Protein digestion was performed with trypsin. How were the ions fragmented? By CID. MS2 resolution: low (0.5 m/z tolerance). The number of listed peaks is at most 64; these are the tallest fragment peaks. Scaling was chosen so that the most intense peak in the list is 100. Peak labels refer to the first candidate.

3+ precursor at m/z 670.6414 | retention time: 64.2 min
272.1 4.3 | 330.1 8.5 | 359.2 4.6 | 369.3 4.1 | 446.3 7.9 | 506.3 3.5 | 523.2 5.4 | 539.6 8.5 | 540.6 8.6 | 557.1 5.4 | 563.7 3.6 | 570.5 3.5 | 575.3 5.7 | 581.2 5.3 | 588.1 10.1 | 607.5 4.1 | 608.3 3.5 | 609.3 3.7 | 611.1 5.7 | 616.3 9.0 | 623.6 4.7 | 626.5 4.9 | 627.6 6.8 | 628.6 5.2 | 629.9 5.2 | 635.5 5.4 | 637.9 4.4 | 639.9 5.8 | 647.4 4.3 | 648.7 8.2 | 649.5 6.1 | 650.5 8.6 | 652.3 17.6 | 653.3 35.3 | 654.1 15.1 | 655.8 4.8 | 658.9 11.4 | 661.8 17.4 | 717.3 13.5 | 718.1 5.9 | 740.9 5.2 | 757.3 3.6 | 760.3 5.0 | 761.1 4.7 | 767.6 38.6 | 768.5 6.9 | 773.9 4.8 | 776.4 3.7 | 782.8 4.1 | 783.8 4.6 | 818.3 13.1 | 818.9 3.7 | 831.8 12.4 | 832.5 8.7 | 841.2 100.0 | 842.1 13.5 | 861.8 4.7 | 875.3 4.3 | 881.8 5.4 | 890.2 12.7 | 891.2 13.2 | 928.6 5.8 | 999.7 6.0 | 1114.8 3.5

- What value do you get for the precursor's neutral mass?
  Computed: 2008.902 Da. Method: (m/z − 1.00728) × 3.

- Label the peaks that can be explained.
  - y4, 446.3
- y5, 575.3
- y12^2, 717.3
- y13^2, 767.6
- y14^2, 841.2
- y15^2, 890.2
- b3, 330.1
- b13^2, 782.8
- b14^2, 818.3
- y14-18^2, 831.8

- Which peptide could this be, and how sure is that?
  DDVFTSVHIEEYEAEAR (99%)